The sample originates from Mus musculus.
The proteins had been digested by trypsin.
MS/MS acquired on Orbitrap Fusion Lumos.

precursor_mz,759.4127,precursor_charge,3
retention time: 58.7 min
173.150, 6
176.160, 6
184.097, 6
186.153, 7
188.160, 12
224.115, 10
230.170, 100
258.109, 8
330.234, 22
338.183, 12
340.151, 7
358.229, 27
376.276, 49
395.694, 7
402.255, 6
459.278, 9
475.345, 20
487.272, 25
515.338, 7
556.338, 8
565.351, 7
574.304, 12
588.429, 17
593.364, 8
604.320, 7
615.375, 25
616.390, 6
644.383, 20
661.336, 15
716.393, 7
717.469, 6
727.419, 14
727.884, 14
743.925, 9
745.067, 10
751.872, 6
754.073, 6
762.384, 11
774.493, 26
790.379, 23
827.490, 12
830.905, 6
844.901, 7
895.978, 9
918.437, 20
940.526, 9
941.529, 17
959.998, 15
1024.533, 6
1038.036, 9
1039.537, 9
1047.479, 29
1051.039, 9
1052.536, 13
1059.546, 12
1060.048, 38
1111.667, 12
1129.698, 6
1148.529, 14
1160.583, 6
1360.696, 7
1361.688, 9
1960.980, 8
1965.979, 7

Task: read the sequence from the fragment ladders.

With m/z 759.4127 and charge 3+, the precursor has a neutral mass of 2275.216 Da.

y series read C-terminus first; origin at water plus a proton (19.018):
y1 376.276: +357.258 = K(+229.16)
y2 475.345: +99.069 = V
y3 588.429: +113.084 = L/I
y4 717.469: +129.040 = E
y5 774.493: +57.024 = G
Interval from the last y ion to the full peptide (MH+): 1501.73 = unidentified residues

In the b series, reading runs from the N-terminus and begins at a proton (1.007):
b1 358.229: +357.222 = Q with the terminal +229.16
b2 487.272: +129.043 = E
b3 574.304: +87.032 = S
b4 661.336: +87.032 = S
b5 790.379: +129.043 = E
b6 918.437: +128.058 = Q
b7 1047.479: +129.042 = E
b8 1148.529: +101.050 = T

The complement of y 774.493 lies 354.21 from b 1148.529: unidentified residues

Result: (tmt)-QESSEQET<gap 354.21>GELVK(tmt), incomplete where a mass is shown. L = Leu or Ile.

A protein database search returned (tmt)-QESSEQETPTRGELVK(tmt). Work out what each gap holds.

The gap of 354.21 is PTR, calculated 354.202.
Total: 2275.206 Da calculated, 2275.216 Da from the precursor.

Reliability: 99%
Ion assignments: intact tag (230.170) | y1 (376.276) | b7 (1047.479) | b1 (358.229) | y5 (774.493) | y9^2+ (615.375) | b2 (487.272) | b5 (790.379) | a1 (330.234) | y2 (475.345) | b6 (918.437) | y3 (588.429) | b4 (661.336) | y15^2+ (959.998) | b8 (1148.529) | y8-NH3 (1111.667) | b3 (574.304) | a5 (762.384) | y11^2+ (743.925) | a2 (459.278) | y8-NH3^2+ (556.338) | internal EQ (258.109) | b13^2+ (844.901) | b11^2+ (751.872) | y4 (717.469)